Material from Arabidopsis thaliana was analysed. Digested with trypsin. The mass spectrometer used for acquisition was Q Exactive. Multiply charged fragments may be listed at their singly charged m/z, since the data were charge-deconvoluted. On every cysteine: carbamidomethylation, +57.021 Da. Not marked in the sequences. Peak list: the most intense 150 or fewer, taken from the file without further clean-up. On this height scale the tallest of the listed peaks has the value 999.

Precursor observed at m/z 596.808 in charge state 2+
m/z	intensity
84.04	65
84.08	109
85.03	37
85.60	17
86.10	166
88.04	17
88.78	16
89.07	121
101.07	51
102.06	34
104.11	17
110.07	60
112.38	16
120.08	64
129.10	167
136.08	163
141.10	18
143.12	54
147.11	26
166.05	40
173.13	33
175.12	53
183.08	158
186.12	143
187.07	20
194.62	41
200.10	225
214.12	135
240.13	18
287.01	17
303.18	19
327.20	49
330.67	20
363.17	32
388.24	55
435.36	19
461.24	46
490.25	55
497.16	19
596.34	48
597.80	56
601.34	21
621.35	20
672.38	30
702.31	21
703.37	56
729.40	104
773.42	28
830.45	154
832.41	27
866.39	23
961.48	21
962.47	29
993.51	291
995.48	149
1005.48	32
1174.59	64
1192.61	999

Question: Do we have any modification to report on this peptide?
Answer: No.

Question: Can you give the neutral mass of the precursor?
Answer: A neutral mass of 1191.601 Da follows from (m/z − 1.00728) × 2.

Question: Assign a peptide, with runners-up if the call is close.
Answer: AQYTGANAIAGR
Est. probability: 99%

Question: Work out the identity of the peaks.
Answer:
84.04 imm. Q-NH3
86.10 imm. L/I
101.07 imm. Q
136.08 imm. Y
175.12 y1
183.08 b2-NH3
200.10 b2
303.18 y3
363.17 b3
601.34 y6
672.38 y7
729.40 y8
830.45 y9
961.48 b10
993.51 y10
1192.61 prec

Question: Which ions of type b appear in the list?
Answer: b2, b3 and b10.

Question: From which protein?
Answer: Small ribosomal subunit protein uS2z (RPSaA, Q08682), residues 95 to 106 (other genes whose proteins hold it: 1).

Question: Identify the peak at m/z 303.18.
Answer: That peak, m/z 303.18, is y3: the last 3 residues (AGR), charge 1+.